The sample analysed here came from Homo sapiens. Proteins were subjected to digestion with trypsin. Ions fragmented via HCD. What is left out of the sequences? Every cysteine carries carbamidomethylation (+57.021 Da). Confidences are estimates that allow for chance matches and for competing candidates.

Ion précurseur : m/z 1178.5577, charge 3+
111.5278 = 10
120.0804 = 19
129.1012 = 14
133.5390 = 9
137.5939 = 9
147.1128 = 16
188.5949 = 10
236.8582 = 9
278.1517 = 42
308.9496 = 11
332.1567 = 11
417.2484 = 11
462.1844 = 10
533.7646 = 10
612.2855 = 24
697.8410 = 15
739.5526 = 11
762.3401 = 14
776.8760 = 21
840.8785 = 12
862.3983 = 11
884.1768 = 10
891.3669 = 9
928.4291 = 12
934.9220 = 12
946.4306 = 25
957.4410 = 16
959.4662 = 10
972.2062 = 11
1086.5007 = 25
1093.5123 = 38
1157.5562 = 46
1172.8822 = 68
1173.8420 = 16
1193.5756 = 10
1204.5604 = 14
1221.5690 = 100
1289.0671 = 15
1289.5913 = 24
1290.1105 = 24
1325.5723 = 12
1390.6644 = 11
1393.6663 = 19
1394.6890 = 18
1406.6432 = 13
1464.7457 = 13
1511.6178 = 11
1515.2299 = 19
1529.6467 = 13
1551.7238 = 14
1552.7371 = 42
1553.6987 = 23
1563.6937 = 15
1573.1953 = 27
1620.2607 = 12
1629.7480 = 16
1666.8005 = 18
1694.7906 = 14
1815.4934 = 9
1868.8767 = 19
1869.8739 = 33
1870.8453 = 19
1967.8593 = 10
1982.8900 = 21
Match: (+42.01)-FRCPETLFQPSFIGMESAGIHETTYNSIMK
P(correct): 90%
PTMs: acetylation on the N-terminus | Elemental formula: C157H237N39O48S3 | Calculated monoisotopic mass: 3532.6465 Da | Share of listed intensity explained: 54% | Bond coverage: 13 of 29 | Measured neutral mass: 3532.651 Da | Stretches of unproven order: F1-L7, P10-F12, G14-M15, S17-A18, G19-I20, T23-I28
Explained peaks: [(1221.57, "b9"), (1172.88, "precursor-NH3³⁺"), (1552.74, "b12"), (278.15, "y2"), (1093.51, "b8"), (1869.87, "y17+i"), (1086.50, "y9"), (946.43, "b7"), (612.29, "y10²⁺"), (1982.89, "b16"), (776.88, "b12²⁺"), (120.08, "immonium F"), (1868.88, "y17"), (1393.67, "y12"), (147.11, "y1"), (1289.07, "b22²⁺"), (1563.69, "b27-NH3²⁺"), (1204.56, "b9-NH3"), (1551.72, "y14"), (129.10, "y1-H2O"), (1620.26, "b28-NH3²⁺"), (934.92, "y17²⁺"), (928.43, "b7-H2O"), (840.88, "y15²⁺"), (332.16, "int(PSF)"), (1193.58, "a9")]